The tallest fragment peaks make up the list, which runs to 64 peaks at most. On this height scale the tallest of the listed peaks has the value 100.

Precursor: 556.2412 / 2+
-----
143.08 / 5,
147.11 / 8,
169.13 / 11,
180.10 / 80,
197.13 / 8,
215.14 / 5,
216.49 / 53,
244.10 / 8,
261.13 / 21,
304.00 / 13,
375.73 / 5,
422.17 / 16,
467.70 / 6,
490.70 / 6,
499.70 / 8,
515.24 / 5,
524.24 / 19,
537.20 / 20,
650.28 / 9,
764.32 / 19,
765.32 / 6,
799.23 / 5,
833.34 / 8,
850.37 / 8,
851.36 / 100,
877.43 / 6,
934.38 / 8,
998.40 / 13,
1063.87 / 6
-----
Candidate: LM(+15.99)SNLDC(+57.02)N(+0.98)K (prob. 99%)
Modifications: oxidation on M2, carbamidomethylation on C7 and deamidation on N8
Formula: C43H74N12O18S2
Monoisotopic mass: 1110.4685 Da
Intensity explained: 53%
Protein: Protein S100-A4 (S100A4, P35466)
Location: 58-66
Taxon: Bos taurus
Measured neutral mass: 1110.468 Da
Residues the ladder does not order: C7-N8
Annotated peaks:
y1: 147.11
y3: 422.17
y4: 537.20
y5: 650.28
y6: 764.32
y7: 851.36
y8: 998.40
y8^2: 499.70
b2: 261.13
y7-H2O: 833.34
y8-CH4SO^2: 467.70
y8-H2O^2: 490.70
b2-CH4SO: 197.13
precursor-CH4SO^2: 524.24

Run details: The sample under study is from Bos taurus. Sample details: material: hypothalamic arcuate nucleus. The protein sample was treated with trypsin for digestion. MS instrument: Q Exactive HF | fragmentation: HCD.